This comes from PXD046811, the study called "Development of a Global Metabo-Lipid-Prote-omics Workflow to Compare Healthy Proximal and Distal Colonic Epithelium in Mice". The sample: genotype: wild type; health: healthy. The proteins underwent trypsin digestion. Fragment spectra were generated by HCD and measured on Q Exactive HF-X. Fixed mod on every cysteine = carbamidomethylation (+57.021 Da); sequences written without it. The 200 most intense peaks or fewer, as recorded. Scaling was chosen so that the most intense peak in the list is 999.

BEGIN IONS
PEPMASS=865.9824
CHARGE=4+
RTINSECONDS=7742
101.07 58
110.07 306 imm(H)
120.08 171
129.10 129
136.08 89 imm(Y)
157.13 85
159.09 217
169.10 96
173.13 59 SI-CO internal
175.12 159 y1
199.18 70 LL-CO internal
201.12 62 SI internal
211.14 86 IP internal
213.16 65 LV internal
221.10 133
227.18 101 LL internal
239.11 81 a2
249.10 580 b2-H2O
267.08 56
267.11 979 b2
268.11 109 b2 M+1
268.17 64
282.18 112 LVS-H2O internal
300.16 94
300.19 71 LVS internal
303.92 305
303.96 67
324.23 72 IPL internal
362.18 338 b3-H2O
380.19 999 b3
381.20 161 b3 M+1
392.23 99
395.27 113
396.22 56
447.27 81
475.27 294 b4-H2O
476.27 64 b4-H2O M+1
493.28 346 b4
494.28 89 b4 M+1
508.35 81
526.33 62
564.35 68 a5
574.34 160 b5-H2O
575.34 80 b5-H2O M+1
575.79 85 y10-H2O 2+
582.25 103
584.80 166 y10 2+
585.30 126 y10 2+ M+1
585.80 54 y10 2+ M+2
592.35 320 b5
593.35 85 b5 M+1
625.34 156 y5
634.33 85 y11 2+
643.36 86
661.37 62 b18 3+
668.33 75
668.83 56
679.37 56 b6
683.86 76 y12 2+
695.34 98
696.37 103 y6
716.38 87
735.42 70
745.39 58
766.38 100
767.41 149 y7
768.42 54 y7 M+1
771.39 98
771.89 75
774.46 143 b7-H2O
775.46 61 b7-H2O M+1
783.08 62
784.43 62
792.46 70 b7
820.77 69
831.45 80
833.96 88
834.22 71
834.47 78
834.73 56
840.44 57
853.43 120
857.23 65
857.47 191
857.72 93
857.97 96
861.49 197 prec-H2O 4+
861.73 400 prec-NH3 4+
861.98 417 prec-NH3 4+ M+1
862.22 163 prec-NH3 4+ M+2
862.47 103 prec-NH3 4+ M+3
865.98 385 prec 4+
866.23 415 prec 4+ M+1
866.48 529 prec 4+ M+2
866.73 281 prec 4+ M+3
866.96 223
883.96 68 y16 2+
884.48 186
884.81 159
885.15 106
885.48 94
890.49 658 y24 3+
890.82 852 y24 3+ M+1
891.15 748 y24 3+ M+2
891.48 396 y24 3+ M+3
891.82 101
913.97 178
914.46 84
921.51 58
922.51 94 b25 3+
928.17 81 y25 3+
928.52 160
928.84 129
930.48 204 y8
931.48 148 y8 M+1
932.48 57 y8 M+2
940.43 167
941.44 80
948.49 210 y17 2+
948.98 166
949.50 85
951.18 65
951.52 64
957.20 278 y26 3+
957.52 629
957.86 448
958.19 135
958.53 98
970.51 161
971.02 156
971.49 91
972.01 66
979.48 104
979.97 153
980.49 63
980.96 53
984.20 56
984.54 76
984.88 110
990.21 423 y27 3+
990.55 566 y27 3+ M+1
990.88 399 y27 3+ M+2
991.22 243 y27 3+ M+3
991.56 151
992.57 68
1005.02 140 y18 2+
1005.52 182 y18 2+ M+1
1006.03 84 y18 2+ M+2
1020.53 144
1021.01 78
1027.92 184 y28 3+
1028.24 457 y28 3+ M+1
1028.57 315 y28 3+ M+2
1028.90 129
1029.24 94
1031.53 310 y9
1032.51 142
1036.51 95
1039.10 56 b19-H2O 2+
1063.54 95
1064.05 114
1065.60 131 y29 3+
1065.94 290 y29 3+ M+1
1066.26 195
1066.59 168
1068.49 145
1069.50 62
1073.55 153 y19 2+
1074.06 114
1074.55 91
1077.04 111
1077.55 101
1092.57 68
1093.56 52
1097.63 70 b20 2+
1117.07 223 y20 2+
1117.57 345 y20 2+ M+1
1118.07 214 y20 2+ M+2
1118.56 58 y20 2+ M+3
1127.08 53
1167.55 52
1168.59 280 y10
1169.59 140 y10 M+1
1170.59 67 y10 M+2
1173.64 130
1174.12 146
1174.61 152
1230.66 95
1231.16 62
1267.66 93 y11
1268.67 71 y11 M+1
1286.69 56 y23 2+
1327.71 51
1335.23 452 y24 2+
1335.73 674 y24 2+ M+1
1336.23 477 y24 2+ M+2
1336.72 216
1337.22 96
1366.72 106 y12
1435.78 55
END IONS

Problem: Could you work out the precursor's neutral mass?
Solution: Take the m/z, subtract 1.00728, multiply what remains by 4, and you get 3459.900 Da.

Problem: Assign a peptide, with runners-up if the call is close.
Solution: EHLLVSIPLLISHLEAESIVVHTYAAHALER 0.99
Apparently also in the isolation window: KVFIEDVSKEFVEEFIWPAVQSSALYEDR (4+, m/z 865.94): y4 582.25, y5 695.34, y6 766.38, y9 1068.49